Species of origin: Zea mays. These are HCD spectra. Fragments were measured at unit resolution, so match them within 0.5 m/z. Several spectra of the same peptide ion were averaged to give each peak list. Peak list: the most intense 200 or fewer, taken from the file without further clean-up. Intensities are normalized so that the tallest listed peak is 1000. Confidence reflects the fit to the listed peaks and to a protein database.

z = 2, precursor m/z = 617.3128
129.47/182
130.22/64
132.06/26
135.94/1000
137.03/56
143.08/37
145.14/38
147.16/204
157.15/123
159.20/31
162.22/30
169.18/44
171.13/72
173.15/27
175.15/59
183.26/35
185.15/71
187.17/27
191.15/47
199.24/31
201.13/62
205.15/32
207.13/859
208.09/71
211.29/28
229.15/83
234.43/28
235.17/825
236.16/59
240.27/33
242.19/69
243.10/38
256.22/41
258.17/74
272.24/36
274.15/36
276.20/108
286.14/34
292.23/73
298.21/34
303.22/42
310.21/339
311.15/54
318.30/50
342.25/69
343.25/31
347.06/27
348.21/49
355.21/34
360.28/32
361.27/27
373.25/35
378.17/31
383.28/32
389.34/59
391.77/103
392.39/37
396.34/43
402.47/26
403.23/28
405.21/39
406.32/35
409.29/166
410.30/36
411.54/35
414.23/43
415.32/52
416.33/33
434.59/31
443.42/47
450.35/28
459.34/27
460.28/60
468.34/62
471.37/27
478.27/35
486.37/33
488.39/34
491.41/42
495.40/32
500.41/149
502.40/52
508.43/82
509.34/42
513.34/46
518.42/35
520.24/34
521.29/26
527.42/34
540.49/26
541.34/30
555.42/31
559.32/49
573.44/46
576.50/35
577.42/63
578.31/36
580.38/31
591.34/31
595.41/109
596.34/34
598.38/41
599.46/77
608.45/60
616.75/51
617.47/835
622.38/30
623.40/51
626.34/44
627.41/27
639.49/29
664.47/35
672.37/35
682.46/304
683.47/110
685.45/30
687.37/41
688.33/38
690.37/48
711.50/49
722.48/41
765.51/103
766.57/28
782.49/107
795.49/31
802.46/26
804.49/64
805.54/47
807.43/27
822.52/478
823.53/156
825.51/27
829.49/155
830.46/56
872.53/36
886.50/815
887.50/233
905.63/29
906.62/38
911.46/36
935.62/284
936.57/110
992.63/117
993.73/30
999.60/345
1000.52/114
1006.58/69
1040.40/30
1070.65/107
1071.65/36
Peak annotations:
mz,ion
147.16,y1
207.13,a2
235.17,b2
292.23,y2-H2O
310.21,y2
348.21,b3
405.21,b4
409.29,y3
410.30,y3 isotope
500.41,y9++
508.43,y4
577.42,y5-H2O
595.41,y5
596.34,y5 isotope
664.47,y6-H2O
682.46,y6
683.47,y6 isotope
807.43,b8-H2O
825.51,b8
829.49,y7
830.46,y7 isotope
886.50,y8
887.50,y8 isotope
999.60,y9
1000.52,y9 isotope
1070.65,y10
1071.65,y10 isotope
Suggested sequence: YALGM[+15.9949]SSVVYK
Probability: 0.99
Modified residues: oxidation on M5
Chemical formula: C56H88N12O17S
Calculated monoisotopic mass: 1232.6111 Da
Bond coverage: 10 of 10
Order taken from the database: none